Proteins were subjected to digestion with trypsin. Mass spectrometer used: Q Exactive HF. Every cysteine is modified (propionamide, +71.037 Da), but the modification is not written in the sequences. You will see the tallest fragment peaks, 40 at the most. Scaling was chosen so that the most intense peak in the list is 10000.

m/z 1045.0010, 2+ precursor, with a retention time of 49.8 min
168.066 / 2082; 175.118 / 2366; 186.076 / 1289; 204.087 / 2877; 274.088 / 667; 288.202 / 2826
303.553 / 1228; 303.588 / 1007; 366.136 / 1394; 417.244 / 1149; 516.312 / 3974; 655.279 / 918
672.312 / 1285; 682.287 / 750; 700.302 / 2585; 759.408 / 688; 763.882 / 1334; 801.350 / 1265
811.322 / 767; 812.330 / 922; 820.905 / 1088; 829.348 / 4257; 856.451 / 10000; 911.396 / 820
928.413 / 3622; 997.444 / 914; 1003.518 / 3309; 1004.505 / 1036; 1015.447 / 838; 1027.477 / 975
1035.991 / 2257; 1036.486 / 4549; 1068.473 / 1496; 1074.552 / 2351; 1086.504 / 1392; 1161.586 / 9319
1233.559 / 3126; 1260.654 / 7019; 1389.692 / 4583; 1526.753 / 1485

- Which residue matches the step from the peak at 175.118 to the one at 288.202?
  The step is 113.084; leucine or isoleucine (L/I) has residue mass 113.084 and matches it.

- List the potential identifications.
  #1 FTAENHEVSAFPQDVEIR (near certain, 99%)

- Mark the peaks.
  y7+ 856.451; y10+ 1161.586; y11+ 1260.654; y12+ 1389.692; parent-NH3++ 1036.486; b7+ 829.348; y4+ 516.312; b8+ 928.413; y8+ 1003.518; b11+ 1233.559; y2+ 288.202; b6+ 700.302; y1+ 175.118; y9+ 1074.552; parent-H2O++ 1035.991; b10-H2O+ 1068.473; y13+ 1526.753; y13++ 763.882; a6+ 672.312; a7+ 801.350; y3+ 417.244; y14++ 820.905; b9+ 1015.447; b6-H2O+ 682.287

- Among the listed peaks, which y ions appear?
  y1, y2, y3, y4, y7, y8, y9, y10, y11, y12, y13 and y14.